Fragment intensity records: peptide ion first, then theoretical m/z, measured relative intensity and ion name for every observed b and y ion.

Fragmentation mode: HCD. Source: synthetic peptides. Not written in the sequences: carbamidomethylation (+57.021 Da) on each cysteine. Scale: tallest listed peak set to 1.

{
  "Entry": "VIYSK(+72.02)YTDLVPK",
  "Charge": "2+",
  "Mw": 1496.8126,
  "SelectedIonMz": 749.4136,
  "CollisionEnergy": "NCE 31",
  "mzs": [147.113,213.160,244.166,343.234,376.223,456.318,463.255,464.245,518.290,561.806,571.345,578.300,663.371,672.393,826.435,835.456,927.482,1035.572,1042.509,1122.604,1254.662,1285.667],
  "intensities": [0.335,0.498,1.000,0.097,0.086,0.043,0.004,0.004,0.036,0.026,0.072,0.059,0.016,0.156,0.043,0.287,0.045,0.062,0.073,0.165,0.023,0.145],
  "ion": ["y(1)","b(2)","y(2)","y(3)","b(3)","y(4)","b(4)","b(7)++","y(8)++","y(9)++","y(5)","b(9)++","b(5)","y(6)","b(6)","y(7)","b(7)","y(8)","b(8)","y(9)","b(10)","y(10)"]
}

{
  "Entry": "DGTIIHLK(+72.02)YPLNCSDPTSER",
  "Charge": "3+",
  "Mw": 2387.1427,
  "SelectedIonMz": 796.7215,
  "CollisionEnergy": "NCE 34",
  "mzs": [173.056,175.119,274.103,295.151,304.162,387.187,391.194,475.769,492.241,500.271,557.301,589.294,605.827,637.330,704.321,750.414,791.353,819.875,950.531,1113.594,1323.731,1437.774],
  "intensities": [0.013,0.105,0.065,0.058,0.014,0.037,0.046,0.028,0.049,0.021,0.031,1.000,0.038,0.148,0.110,0.159,0.235,0.235,0.366,0.401,0.047,0.021],
  "ion": ["b(2)","y(1)","b(3)","y(5)++","y(2)","b(4)","y(3)","b(8)++","y(4)","b(5)","b(9)++","y(5)","b(10)++","b(6)","y(6)","b(7)","y(7)","y(13)++","b(8)","b(9)","b(11)","b(12)"]
}

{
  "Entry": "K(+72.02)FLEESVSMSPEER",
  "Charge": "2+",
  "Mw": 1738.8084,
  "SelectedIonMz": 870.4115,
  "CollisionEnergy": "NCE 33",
  "mzs": [175.119,304.162,348.192,461.276,530.257,590.318,617.289,748.329,835.361,934.430,1021.462,1150.505,1279.547,1392.631,1539.700],
  "intensities": [0.432,0.253,0.766,0.672,0.442,0.113,0.312,0.203,0.937,0.349,0.819,0.862,1.000,0.988,0.161],
  "ion": ["y(1)","y(2)","b(2)","b(3)","y(4)","b(4)","y(5)","y(6)","y(7)","y(8)","y(9)","y(10)","y(11)","y(12)","y(13)"]
}

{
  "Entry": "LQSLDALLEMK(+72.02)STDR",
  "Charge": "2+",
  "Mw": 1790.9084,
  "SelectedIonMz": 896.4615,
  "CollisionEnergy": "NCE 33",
  "mzs": [175.119,242.150,290.146,329.182,391.194,442.266,478.226,557.293,618.319,628.330,678.342,741.414,809.382,938.425,1051.509,1164.593,1235.630,1350.657,1463.741,1550.773],
  "intensities": [0.363,0.516,0.033,0.291,0.061,0.017,0.235,0.032,0.018,0.042,0.236,0.038,0.402,0.729,1.000,0.622,0.574,0.674,0.231,0.842],
  "ion": ["y(1)","b(2)","y(2)","b(3)","y(3)","b(4)","y(4)","b(5)","y(10)++","b(6)","y(5)","b(7)","y(6)","y(7)","y(8)","y(9)","y(10)","y(11)","y(12)","y(13)"]
}

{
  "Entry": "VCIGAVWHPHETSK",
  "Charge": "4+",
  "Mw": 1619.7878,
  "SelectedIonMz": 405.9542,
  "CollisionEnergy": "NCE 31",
  "mzs": [147.113,201.103,234.145,260.106,335.193,341.167,349.677,373.190,374.189,416.876,418.206,430.212,464.235,501.249,507.914,511.246,560.780,596.299,601.294,624.810,681.352,698.347,835.406,1021.485,1120.553],
  "intensities": [0.472,0.055,0.152,0.247,0.080,0.111,0.164,0.018,0.494,0.016,0.126,0.043,0.101,0.096,0.023,0.230,0.189,0.118,0.105,0.633,0.039,1.000,0.159,0.103,0.009],
  "ion": ["y(1)","y(5)+++","y(2)","b(2)","y(3)","y(8)+++","y(6)++","b(3)","y(9)+++","y(11)+++","y(7)++","b(4)","y(4)","b(5)","y(13)+++","y(8)++","y(9)++","y(10)++","y(5)","y(11)++","y(12)++","y(6)","y(7)","y(8)","y(9)"]
}

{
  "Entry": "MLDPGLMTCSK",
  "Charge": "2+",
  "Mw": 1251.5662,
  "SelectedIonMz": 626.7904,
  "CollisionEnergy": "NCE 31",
  "mzs": [147.113,234.145,245.132,360.159,370.177,394.175,447.215,495.223,504.728,514.233,561.270,626.264,739.348,758.358,796.369,859.405,893.422,1008.449],
  "intensities": [0.744,0.177,0.871,0.358,0.037,0.164,0.570,0.375,0.021,0.230,0.096,0.385,0.166,0.022,0.250,0.022,1.000,0.230],
  "ion": ["y(1)","y(2)","b(2)","b(3)","y(6)++","y(3)","y(8)++","y(4)","y(9)++","b(5)","y(10)++","y(5)","y(6)","b(7)","y(7)","b(8)","y(8)","y(9)"]
}

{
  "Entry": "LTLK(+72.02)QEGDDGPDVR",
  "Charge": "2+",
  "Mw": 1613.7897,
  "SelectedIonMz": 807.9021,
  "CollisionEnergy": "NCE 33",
  "mzs": [175.119,215.139,274.187,389.214,528.339,543.289,658.315,773.342,830.364,959.406,1072.516,1087.465,1287.581,1400.665],
  "intensities": [1.000,0.090,0.251,0.041,0.042,0.155,0.057,0.121,0.148,0.140,0.055,0.130,0.077,0.047],
  "ion": ["y(1)","b(2)","y(2)","y(3)","b(4)","y(5)","y(6)","y(7)","y(8)","y(9)","b(9)","y(10)","y(11)","y(12)"]
}

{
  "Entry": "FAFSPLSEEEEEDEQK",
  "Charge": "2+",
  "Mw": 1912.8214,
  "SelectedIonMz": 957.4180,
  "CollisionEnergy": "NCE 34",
  "mzs": [147.113,219.113,275.171,366.181,453.213,519.241,648.284,777.326,906.369,1035.411,1164.454,1251.486,1364.570,1461.623],
  "intensities": [0.714,1.000,0.253,0.247,0.099,0.358,0.223,0.226,0.184,0.236,0.139,0.510,0.094,0.341],
  "ion": ["y(1)","b(2)","y(2)","b(3)","b(4)","y(4)","y(5)","y(6)","y(7)","y(8)","y(9)","y(10)","y(11)","y(12)"]
}